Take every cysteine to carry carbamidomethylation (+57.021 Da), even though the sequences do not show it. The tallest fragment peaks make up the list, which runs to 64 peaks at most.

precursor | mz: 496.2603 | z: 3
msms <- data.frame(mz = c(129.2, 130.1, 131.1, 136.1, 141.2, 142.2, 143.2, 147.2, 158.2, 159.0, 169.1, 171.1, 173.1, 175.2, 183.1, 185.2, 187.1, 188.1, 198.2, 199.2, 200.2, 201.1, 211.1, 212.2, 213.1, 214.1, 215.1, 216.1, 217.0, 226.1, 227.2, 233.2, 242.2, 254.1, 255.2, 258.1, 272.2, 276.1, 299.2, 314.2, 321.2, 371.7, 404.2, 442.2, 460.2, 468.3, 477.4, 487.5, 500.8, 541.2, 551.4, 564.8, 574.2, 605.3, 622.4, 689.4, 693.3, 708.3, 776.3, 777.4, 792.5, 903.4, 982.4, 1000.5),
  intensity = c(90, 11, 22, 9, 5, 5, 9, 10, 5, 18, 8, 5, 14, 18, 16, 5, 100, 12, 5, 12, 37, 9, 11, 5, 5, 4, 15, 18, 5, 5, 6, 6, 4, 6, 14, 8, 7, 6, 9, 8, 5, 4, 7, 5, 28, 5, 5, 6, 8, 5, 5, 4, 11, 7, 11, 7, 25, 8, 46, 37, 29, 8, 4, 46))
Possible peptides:
1) ASLSKPSELNPSEK | 99%
Theoretical neutral mass: 1485.7675 Da | Mass error: -5.7 ppm | Intensity explained: 32% | Bonds covered: 10 of 13 | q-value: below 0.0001 | Protein match: Nucleoside-diphosphate kinase (AB1Y20_013853, A0AB34IGK2) | Protein's organism: Prymnesium parvum | Observed mass: 1485.759 Da
Fragment matches: 129.2 y1-18, 131.1 a2, 147.2 y1, 159.0 b2, 254.1 b3-18, 258.1 y2-18, 272.2 b3, 276.1 y2, 442.2 y4-18, 460.2 y4, 500.8 y9^2, 564.8 y10^2, 574.2 y5, 708.3 y13^2, 903.4 y8, 1000.5 y9

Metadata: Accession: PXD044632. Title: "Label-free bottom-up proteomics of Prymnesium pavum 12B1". Biological source: Prymnesium parvum. Sample details: strain: 12B1; material: lyophilized cell pellet; extract: tryptic peptides (urea/SDS lysate). Proteolytic enzyme: trypsin. MS2 spectra: HCD, acquired on Orbitrap Fusion. Low-resolution MS/MS; allow 0.5 m/z on fragment masses.